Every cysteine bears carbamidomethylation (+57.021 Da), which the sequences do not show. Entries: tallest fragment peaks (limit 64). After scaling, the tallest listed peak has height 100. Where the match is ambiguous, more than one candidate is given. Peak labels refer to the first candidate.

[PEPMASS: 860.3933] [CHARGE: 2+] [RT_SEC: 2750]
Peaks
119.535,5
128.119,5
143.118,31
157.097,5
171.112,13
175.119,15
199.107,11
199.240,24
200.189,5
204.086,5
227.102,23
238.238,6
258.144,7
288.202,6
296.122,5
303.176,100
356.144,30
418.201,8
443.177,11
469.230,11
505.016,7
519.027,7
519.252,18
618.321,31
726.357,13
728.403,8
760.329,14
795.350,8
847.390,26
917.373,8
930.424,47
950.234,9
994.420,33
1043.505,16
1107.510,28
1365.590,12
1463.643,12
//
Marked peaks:
143.12,a2
171.11,b2
175.12,y1
199.11,int PE-CO
227.10,int PE
258.14,b3
303.18,y2
356.14,int PEE
418.20,y3
443.18,int SPEE
469.23,int PEEL
519.25,y4
618.32,y5
726.36,b7
847.39,y7
930.42,y8-CH4SO
994.42,y8
1043.51,y9-CH4SO
1107.51,y9
1365.59,y11
Leading candidate: AVSPEELM[Oxidation]NDVTDQR
Probability correct: 99%
Modifications: oxidation on M8 | Formula: C69H114N20O29S | Error: -3.5 ppm | Matched intensity: 78% | Order taken from the database: A1-V2, N9-D10

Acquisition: The sample analysed here came from Schistosoma mansoni. Protein cleavage by trypsin. Spectrometer: Q Exactive HF.